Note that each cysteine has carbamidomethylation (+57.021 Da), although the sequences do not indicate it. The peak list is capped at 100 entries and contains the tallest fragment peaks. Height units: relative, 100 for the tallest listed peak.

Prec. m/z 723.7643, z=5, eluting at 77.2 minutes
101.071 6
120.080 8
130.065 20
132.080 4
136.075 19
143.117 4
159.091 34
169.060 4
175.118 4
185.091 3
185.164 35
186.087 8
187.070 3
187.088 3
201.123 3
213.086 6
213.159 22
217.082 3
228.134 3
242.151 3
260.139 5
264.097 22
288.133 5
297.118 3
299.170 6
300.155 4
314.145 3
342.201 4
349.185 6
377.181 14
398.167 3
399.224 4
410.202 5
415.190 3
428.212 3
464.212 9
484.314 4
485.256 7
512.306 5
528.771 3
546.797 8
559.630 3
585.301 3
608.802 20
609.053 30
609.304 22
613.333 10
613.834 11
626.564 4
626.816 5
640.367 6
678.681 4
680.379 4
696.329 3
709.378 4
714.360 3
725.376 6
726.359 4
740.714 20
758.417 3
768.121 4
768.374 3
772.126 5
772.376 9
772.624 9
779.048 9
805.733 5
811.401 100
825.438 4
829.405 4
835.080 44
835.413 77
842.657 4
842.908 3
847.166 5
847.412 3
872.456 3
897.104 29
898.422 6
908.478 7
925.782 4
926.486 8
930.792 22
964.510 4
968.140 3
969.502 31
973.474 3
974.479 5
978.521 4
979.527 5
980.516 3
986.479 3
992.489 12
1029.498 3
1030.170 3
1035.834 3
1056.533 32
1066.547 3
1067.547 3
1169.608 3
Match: LVEGLQGQTWAPDWVEELREADRQKEQTFR (prob. 0.99)
Molecular formula: C159H244N46O51 | Theoretical neutral mass: 3613.7914 Da | Precursor error: -1.7 ppm | Intensity explained: 57% | Backbone bonds with an ion: 16 of 29 | Taxon: Homo sapiens | Observed mass: 3613.785 Da
Assignments: y19+++ at 811.401 | y20+++ 13C at 835.413 | y20+++ at 835.080 | a2+ at 185.164 | imm W at 159.091 | y21+++ at 897.104 | y22+++ at 930.792 | b2+ at 213.159 | y17+++ at 740.714 | internal QTF at 377.181 | y24+++ at 992.489 | y18+++ at 779.048 | imm F at 120.080 | b9+ at 926.486 | internal QG at 186.087 | y8++ at 546.797 | b9-H2O+ at 908.478 | internal PD at 213.086 | b6+ at 640.367 | imm Q at 101.071 | internal GLQ at 299.170 | b5+ at 512.306 | internal TW-CO at 260.139 | internal TW at 288.133 | a5+ at 484.314 | b4+ at 399.224 | internal EGL at 300.155 | internal EG-H2O at 169.060 | b3+ at 342.201 | b8+ at 825.438 | y1+ at 175.118 | y16+++ at 678.681 | internal EG at 187.070 | internal LQ at 242.151 | y13+++ at 559.630 | internal QGQ at 314.145 | internal EGLQ at 428.212 | internal QGQT at 415.190 | y23+++ at 973.474 | internal PD-CO at 185.091

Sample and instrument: Organism: Homo sapiens. Conditions of this sample: extract: whole proteome; method: triplex SILAC (light/medium/heavy), basic reversed-phase fractionation, Q Exactive; silac mix: light lenalidomide 1 uM, medium lenalidomide 10 uM, heavy DMSO; fraction: 15. Digestion of the proteins employed trypsin. Fragmentation: HCD.